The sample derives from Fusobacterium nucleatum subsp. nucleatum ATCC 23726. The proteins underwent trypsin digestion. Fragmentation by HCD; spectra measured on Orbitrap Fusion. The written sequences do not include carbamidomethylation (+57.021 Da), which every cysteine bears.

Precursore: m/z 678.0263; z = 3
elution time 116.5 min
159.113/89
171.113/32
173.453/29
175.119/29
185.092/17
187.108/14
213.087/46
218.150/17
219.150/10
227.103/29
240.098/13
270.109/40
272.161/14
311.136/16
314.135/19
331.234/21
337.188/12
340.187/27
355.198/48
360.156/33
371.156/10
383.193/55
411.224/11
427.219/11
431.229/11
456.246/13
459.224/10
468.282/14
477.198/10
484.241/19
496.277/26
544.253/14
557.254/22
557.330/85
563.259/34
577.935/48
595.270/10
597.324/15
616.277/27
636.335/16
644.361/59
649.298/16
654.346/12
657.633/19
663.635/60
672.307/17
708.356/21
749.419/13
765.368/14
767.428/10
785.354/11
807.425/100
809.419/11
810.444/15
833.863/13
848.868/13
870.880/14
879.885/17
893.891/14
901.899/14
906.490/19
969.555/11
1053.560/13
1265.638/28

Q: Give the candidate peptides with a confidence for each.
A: GITPDGIIPDFVYSPEIAK
Assignment confidence: 0.99

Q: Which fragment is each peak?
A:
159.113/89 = none
171.113/32 = b2
173.453/29 = none
175.119/29 = none
185.092/17 = none
187.108/14 = none
213.087/46 = none
218.150/17 = y2
219.150/10 = none
227.103/29 = none
240.098/13 = none
270.109/40 = int(PDG)
272.161/14 = b3
311.136/16 = none
314.135/19 = int(TPD)
331.234/21 = y3
337.188/12 = none
340.187/27 = int(PEI)
355.198/48 = none
360.156/33 = int(PDF)
371.156/10 = int(TPDG)
383.193/55 = int(PDGI)
411.224/11 = int(PEIA)
427.219/11 = int(ITPD)
431.229/11 = none
456.246/13 = a5
459.224/10 = int(PDFV)
468.282/14 = none
477.198/10 = int(YSPE)
484.241/19 = b5
496.277/26 = int(PDGII)
544.253/14 = none
557.254/22 = none
557.330/85 = y5
563.259/34 = none
577.935/48 = none
595.270/10 = none
597.324/15 = none
616.277/27 = none
636.335/16 = b7-H2O
644.361/59 = y6
649.298/16 = none
654.346/12 = b7
657.633/19 = none
663.635/60 = none
672.307/17 = none
708.356/21 = none
749.419/13 = b8-H2O
765.368/14 = none
767.428/10 = b8
785.354/11 = none
807.425/100 = y7
809.419/11 = none
810.444/15 = none
833.863/13 = none
848.868/13 = none
870.880/14 = none
879.885/17 = none
893.891/14 = none
901.899/14 = none
906.490/19 = y8
969.555/11 = none
1053.560/13 = y9
1265.638/28 = y11

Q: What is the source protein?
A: peptidylprolyl isomerase (HMPREF0397_0661, D5RBS6), residues 485 to 503.

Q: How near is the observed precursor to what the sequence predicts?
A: Theory gives m/z 678.0261; the error is then +0.3 ppm.